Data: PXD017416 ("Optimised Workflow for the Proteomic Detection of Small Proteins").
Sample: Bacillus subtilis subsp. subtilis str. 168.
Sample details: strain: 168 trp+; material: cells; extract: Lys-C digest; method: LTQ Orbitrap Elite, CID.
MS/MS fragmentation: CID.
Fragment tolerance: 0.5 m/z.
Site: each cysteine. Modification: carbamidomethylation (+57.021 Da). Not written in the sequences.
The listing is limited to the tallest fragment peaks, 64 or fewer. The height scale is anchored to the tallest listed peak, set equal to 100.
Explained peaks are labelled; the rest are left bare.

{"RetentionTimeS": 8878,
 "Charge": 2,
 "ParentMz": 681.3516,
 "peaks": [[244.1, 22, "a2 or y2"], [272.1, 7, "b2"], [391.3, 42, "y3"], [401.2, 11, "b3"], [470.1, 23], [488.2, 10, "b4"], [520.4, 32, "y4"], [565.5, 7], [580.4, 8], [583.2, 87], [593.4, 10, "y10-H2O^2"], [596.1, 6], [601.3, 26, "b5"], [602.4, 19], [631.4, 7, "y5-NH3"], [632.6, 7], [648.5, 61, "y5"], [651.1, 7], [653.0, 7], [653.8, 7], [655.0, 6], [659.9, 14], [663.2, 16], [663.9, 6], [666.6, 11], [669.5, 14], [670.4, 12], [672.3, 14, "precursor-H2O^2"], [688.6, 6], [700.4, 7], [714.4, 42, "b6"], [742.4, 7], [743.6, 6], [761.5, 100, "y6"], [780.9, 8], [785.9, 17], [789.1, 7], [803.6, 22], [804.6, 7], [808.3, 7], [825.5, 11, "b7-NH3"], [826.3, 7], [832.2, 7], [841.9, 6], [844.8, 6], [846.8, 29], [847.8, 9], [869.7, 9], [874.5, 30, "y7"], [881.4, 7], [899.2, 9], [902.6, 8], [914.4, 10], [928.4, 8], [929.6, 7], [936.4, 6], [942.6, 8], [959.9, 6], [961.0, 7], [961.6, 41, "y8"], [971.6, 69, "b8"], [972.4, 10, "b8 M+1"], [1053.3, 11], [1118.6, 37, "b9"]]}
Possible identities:
- (carb)-DLESIIQEFPK 90%
Theoretical neutral mass: 1360.6874 Da; Bonds covered: 8 of 10; Protein: SPbeta prophage-derived uncharacterized protein YokE (yokE, O32002); Location: 23-33; Species: Bacillus subtilis; Measured neutral mass: 1360.689 Da; Order not shown by the fragments: D1-L2, P10-K11